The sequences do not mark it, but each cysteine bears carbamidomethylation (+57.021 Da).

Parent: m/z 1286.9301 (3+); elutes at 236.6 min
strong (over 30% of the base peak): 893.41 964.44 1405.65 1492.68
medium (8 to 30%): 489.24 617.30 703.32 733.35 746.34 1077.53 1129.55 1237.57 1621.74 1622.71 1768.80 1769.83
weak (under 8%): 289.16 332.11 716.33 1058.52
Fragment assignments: y_2 (289.16); y_4 (489.24); y_5 (617.30); y_6 (746.34); y_7 (893.41); y_8 (964.44); y_9 (1077.53); y_10 (1237.57); y_12 (1405.65); y_12++ (703.32); y_13 (1492.68); y_14 (1621.74); y_15 (1768.80); b_6 (716.33)
Top candidate: [Gln->pyro-Glu]-QIAEQYPHLANGIEVTEDVFESPACIAFEQAENR [0.90]
Modifications: cyclisation to pyroglutamate on the N-terminus
Backbone bonds with an ion: 13 of 33
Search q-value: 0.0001
Observed mass: 3857.768 Da
Order not shown by the fragments: Q1-Y6, P7-V19, P23-A24, A31-E32, N33-R34

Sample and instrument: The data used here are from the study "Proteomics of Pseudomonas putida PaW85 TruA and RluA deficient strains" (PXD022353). The sample was prepared from Pseudomonas putida KT2440. Sample details: strain: PaW85 (KT2440 isogenic); material: whole cells; genotype: truA deletion; medium: M9 glucose + casamino acids; time: mid-log phase. Protease: trypsin. Analysis was carried out on LTQ Orbitrap XL.